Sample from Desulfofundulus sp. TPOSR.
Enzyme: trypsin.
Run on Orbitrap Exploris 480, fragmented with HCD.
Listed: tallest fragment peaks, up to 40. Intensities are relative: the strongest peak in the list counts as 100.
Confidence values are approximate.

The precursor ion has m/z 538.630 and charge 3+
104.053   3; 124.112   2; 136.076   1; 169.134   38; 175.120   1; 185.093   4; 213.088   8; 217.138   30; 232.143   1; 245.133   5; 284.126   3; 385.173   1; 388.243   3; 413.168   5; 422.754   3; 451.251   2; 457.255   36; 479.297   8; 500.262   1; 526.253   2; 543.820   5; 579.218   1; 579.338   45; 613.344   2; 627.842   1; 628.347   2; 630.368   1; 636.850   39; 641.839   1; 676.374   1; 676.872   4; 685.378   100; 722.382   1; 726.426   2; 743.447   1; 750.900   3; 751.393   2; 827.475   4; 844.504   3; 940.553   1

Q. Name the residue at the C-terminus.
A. R, that is, arginine.

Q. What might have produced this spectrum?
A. LMPDAEITIIERGR
ID confidence: very strong, 99%

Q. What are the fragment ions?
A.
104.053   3 [Imm-M]; 124.112   2 [unknown]; 136.076   1 [unknown]; 169.134   38 [unknown]; 175.120   1 [y1]; 185.093   4 [internal PD-CO]; 213.088   8 [internal PD]; 217.138   30 [a2]; 232.143   1 [y2]; 245.133   5 [b2]; 284.126   3 [internal PDA]; 385.173   1 [unknown]; 388.243   3 [y3]; 413.168   5 [internal PDAE]; 422.754   3 [y7++]; 451.251   2 [unknown]; 457.255   36 [y12+++]; 479.297   8 [y8++]; 500.262   1 [y4-NH3]; 526.253   2 [internal PDAEI]; 543.820   5 [y9++]; 579.218   1 [unknown]; 579.338   45 [y10++]; 613.344   2 [y5-NH3]; 627.842   1 [y11-H2O++]; 628.347   2 [unknown]; 630.368   1 [y5]; 636.850   39 [y11++]; 641.839   1 [unknown]; 676.374   1 [y12-H2O++]; 676.872   4 [y12-NH3++]; 685.378   100 [y12++]; 722.382   1 [unknown]; 726.426   2 [y6-NH3]; 743.447   1 [y6]; 750.900   3 [y13++]; 751.393   2 [unknown]; 827.475   4 [y7-NH3]; 844.504   3 [y7]; 940.553   1 [y8-NH3]